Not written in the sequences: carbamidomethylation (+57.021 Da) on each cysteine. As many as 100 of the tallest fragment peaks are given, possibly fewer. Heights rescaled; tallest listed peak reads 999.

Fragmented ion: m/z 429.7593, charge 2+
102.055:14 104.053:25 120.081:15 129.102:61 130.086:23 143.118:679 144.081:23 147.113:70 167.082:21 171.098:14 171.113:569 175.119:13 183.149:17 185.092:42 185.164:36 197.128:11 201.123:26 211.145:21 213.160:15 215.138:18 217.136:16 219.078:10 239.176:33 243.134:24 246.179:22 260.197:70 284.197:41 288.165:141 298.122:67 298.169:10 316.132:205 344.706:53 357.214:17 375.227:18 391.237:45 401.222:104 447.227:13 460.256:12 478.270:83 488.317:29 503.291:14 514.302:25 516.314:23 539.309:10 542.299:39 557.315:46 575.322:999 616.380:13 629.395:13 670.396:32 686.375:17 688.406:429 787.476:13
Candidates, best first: {"AVIPSMIK": 0.99}
Elemental formula: C39H71N9O10S
Mass error: -0.5 ppm
Backbone bonds with an ion: 7 of 7
Order taken from the database: none
Assignments:
575.322 y5+
143.118 a2+
171.113 b2+
688.406 y6+
316.132 internal PSM
288.165 y5++
478.270 y4+
260.197 y2+
147.113 y1+
298.122 internal PSM-H2O
129.102 y1-H2O+
344.706 y6++
557.315 y5-H2O+
391.237 y3+
185.092 internal PS
284.197 b3+
185.164 internal VI-CO
670.396 y6-H2O+
104.053 M immonium
130.086 y1-NH3+
167.082 internal PS-H2O
211.145 internal IP
183.149 internal IP-CO
213.160 internal VI
787.476 y7+
460.256 y4-H2O+
219.078 internal SM

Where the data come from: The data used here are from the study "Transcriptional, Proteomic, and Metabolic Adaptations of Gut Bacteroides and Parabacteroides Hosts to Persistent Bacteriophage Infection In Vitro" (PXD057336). The digest was prepared with trypsin. MS/MS on Orbitrap Exploris 480, fragmentation by HCD.